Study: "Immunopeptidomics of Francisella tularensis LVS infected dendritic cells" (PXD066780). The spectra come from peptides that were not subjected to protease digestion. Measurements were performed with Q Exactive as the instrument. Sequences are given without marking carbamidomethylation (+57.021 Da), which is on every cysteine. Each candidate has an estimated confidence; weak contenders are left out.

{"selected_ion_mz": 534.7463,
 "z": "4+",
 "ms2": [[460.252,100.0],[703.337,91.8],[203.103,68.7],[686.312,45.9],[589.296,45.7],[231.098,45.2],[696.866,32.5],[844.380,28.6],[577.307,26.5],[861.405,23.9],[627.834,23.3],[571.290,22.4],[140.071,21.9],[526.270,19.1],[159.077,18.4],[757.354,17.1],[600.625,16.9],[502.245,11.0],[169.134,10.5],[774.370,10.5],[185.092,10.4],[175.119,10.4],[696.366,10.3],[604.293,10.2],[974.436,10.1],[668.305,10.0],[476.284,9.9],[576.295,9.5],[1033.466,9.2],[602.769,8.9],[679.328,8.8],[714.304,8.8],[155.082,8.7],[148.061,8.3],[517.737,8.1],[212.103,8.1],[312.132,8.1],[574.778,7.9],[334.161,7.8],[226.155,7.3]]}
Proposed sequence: TEDGDM[Oxidation]RLVNGASANEGRVE (90%)
Mods: oxidation on M6 | Chemical formula: C83H138N28O36S | Calculated monoisotopic mass: 2134.9549 Da | From protein: Galectin-3-binding protein (Lgals3bp, Q07797) | Location: 19-38 | Species: Mus musculus | Order taken from the database: T1-E2, D3-V9, N10-G11, G17-V19
Fragment matches:
ion	m/z
y1	148.061
y4	460.252
y5	589.296
y6	703.337
y7	774.370
y8	861.405
b2	231.098
b9	1033.466
b11 2+	602.769
y5-H2O	571.290
y6-NH3	686.312
y7-NH3	757.354
y8-NH3	844.380
a2	203.103
AS internal	159.077